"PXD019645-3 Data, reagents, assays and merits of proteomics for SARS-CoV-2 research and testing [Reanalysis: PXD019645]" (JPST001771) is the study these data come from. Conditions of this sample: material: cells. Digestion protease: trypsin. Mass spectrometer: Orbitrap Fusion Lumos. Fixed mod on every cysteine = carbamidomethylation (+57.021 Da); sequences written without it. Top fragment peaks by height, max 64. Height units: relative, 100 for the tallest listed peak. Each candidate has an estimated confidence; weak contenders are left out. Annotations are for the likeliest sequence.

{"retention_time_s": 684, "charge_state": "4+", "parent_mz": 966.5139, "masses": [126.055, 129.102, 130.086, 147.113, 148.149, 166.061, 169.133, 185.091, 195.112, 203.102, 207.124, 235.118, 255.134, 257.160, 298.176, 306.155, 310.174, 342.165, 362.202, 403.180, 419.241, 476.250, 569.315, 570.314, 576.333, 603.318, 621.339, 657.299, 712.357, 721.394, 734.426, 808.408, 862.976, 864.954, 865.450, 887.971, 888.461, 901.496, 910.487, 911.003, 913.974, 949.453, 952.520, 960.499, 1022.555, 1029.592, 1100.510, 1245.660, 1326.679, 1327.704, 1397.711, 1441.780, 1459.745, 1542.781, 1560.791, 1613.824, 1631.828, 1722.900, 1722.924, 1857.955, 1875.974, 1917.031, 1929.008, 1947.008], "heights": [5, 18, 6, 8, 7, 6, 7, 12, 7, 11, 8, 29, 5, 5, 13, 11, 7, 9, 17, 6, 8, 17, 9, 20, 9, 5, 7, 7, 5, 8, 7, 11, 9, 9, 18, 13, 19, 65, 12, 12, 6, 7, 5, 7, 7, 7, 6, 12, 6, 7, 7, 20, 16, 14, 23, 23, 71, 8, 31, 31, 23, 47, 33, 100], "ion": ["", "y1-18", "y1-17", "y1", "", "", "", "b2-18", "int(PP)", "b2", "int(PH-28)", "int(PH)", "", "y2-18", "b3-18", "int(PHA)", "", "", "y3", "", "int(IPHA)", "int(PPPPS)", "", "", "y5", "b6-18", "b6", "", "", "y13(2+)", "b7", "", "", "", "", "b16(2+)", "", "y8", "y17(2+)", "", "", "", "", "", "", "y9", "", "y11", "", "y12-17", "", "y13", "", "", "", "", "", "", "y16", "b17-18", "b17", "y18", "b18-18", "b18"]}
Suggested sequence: TTIPHALLTWRPNSGETAPPPPSPVSEKPLDTISQK, probability 0.90
Molecular formula: C173H276N46O54; Precursor mass error: -0.0 ppm; Share of listed intensity explained: 61%; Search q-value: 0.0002; Precursor neutral mass: 3862.026 Da; Stretches of unproven order: I3-A6, L8-E16, P21-S23, P24-V25, S26-E27, P29-D31, T32-I33, S34-Q35